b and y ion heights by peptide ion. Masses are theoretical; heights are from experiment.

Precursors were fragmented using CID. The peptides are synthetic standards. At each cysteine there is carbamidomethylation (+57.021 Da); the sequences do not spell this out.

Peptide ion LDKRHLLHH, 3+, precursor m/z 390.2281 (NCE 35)
156.08 / 0.52 <y1>
229.12 / 0.17 <b2>
260.16 / 0.03 <y4++>
293.14 / 0.03 <y2>
325.69 / 0.04 <b5++>
328.68 / 0.04 <y5++>
357.21 / 0.06 <b3>
382.23 / 0.25 <b6++>
406.22 / 0.13 <y3>
406.74 / 0.02 <y6++>
438.77 / 0.07 <b7++>
470.78 / 0.84 <y7++>
507.30 / 1.00 <b8++>
513.31 / 0.02 <b4>
519.30 / 0.09 <y4>
528.30 / 0.20 <y8++>
650.37 / 0.01 <b5>

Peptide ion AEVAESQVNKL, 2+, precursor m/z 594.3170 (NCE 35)
201.09 / 0.24 <b2>
260.20 / 0.20 <y2>
300.16 / 0.33 <b3>
301.19 / 0.03 <y5++>
371.19 / 0.20 <b4>
374.24 / 0.38 <y3>
473.31 / 0.26 <y4>
494.28 / 0.35 <y9++>
500.24 / 0.78 <b5>
528.77 / 1.00 <b10++>
558.80 / 0.14 <y10++>
601.37 / 0.07 <y5>
688.40 / 0.46 <y6>
715.33 / 0.30 <b7>
814.39 / 0.58 <b8>
817.44 / 0.32 <y7>
888.48 / 0.48 <y8>
928.44 / 0.46 <b9>
987.55 / 0.28 <y9>
1056.53 / 0.17 <b10>

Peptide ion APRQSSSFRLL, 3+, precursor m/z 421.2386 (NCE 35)
132.10 / 0.10 <y1>
227.13 / 0.15 <b4++>
270.65 / 0.25 <b5++>
274.68 / 0.10 <y4++>
314.16 / 0.35 <b6++>
318.20 / 0.40 <y5++>
325.20 / 0.05 <b3>
357.68 / 0.20 <b7++>
361.71 / 0.10 <y6++>
401.29 / 0.30 <y3>
405.23 / 0.10 <y7++>
453.26 / 0.15 <b4>
469.26 / 0.05 <y8++>
509.26 / 0.15 <b9++>
540.29 / 0.25 <b5>
547.31 / 0.35 <y9++>
548.36 / 1.00 <y4>
565.81 / 0.40 <b10++>
595.84 / 0.65 <y10++>
627.32 / 0.15 <b6>
635.39 / 0.90 <y5>
722.42 / 0.15 <y6>

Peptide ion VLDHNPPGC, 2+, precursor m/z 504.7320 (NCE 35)
179.05 / 0.24 <y1>
213.16 / 0.12 <b2>
236.07 / 0.10 <y2>
328.19 / 0.05 <b3>
333.12 / 0.66 <y3>
338.67 / 0.02 <b6++>
341.14 / 0.06 <y6++>
387.20 / 0.05 <b7++>
398.66 / 0.07 <y7++>
430.18 / 1.00 <y4>
455.20 / 0.18 <y8++>
465.25 / 0.18 <b4>
544.22 / 0.09 <y5>
579.29 / 0.70 <b5>
676.34 / 0.50 <b6>
681.28 / 0.04 <y6>
773.39 / 0.07 <b7>
796.30 / 0.39 <y7>
830.42 / 0.35 <b8>
909.39 / 0.06 <y8>

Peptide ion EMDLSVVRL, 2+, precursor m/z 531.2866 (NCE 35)
243.67 / 0.01 <y4++>
261.09 / 0.08 <b2>
288.20 / 0.69 <y2>
343.73 / 0.03 <y6++>
376.12 / 0.06 <b3>
387.27 / 0.81 <y3>
401.25 / 0.07 <y7++>
465.74 / 0.61 <b8++>
466.77 / 0.11 <y8++>
486.34 / 0.66 <y4>
489.20 / 0.13 <b4>
573.37 / 1.00 <y5>
576.23 / 0.05 <b5>
675.30 / 0.05 <b6>
686.46 / 0.12 <y6>
774.37 / 0.07 <b7>
801.48 / 0.23 <y7>
930.47 / 0.05 <b8>

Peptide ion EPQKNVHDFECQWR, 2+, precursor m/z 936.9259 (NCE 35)
361.20 / 0.02 <y2>
417.22 / 0.02 <b7++>
483.26 / 0.02 <b4>
489.26 / 0.03 <y3>
548.26 / 0.02 <b9++>
589.25 / 0.04 <y8++>
597.30 / 0.03 <b5>
612.79 / 0.01 <b10++>
649.29 / 0.15 <y4>
692.80 / 0.03 <b11++>
695.80 / 0.04 <y10++>
696.37 / 0.07 <b6>
756.83 / 0.04 <b12++>
759.85 / 0.10 <y11++>
778.33 / 0.09 <y5>
823.88 / 0.17 <y12++>
833.43 / 0.06 <b7>
849.87 / 0.05 <b13++>
872.40 / 1.00 <y13++>
925.40 / 0.28 <y6>
948.45 / 0.03 <b8>
1040.43 / 0.18 <y7>
1095.52 / 0.03 <b9>
1177.48 / 0.24 <y8>
1224.56 / 0.04 <b10>
1276.55 / 0.11 <y9>
1390.60 / 0.19 <y10>
1518.69 / 0.03 <y11>
1698.73 / 0.02 <b13>

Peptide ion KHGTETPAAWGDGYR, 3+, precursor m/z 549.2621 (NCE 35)
266.16 / 0.02 <b2>
327.66 / 0.01 <b6++>
338.18 / 0.01 <y2>
376.19 / 0.03 <b7++>
377.17 / 0.20 <y6++>
395.20 / 0.10 <y3>
411.71 / 0.21 <b8++>
412.69 / 0.10 <y7++>
424.23 / 0.01 <b4>
447.23 / 0.66 <b9++>
496.73 / 0.19 <y9++>
510.23 / 0.17 <y4>
540.27 / 1.00 <b10++>
567.25 / 0.88 <y5>
568.78 / 0.39 <b11++>
626.29 / 0.10 <b12++>
654.32 / 0.12 <b6>
690.81 / 0.01 <y13++>
736.33 / 0.05 <b14++>
751.37 / 0.01 <b7>
753.33 / 0.41 <y6>
759.34 / 0.02 <y14++>
822.41 / 0.11 <b8>
824.37 / 0.13 <y7>
893.45 / 0.28 <b9>
895.41 / 0.05 <y8>
992.46 / 0.02 <y9>